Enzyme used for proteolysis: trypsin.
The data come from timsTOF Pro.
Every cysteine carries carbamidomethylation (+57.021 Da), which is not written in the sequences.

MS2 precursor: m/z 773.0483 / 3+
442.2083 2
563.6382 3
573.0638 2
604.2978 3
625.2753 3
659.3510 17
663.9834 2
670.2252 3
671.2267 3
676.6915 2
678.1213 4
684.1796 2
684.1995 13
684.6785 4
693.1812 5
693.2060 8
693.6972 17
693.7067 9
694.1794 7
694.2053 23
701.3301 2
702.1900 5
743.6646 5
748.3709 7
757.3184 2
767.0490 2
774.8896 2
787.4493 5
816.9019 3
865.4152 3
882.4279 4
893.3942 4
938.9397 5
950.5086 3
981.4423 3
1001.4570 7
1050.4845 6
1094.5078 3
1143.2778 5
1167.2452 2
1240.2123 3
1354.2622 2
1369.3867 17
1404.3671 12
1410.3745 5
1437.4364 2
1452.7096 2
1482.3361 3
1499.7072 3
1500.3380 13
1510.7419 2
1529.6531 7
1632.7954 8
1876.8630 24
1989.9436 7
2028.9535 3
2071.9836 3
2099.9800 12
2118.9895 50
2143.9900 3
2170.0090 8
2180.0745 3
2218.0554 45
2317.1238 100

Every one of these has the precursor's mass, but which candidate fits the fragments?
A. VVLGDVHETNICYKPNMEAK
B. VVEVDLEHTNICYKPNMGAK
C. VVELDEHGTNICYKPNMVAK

C, namely VVELDEHGTNICYKPNMVAK. Ion types: b and y; matched: 5 for A, 5 for B and 14 for C.

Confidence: very strong, 99%
Assignments:
m/z 659.3510: y6
m/z 787.4493: y7
m/z 950.5086: y8
m/z 748.3709: y13(2+)
m/z 1632.7954: y14
m/z 816.9019: y14(2+)
m/z 1876.8630: y16
m/z 938.9397: y16(2+)
m/z 1989.9436: y17
m/z 663.9834: y17(3+)
m/z 2118.9895: y18
m/z 2218.0554: y19
m/z 1094.5078: b10
m/z 604.2978: b11(2+)
m/z 2099.9800: b18
m/z 2071.9836: a18
m/z 767.0490: parent-18(3+)
m/z 2317.1238: parent
m/z 442.2083: PNMV internal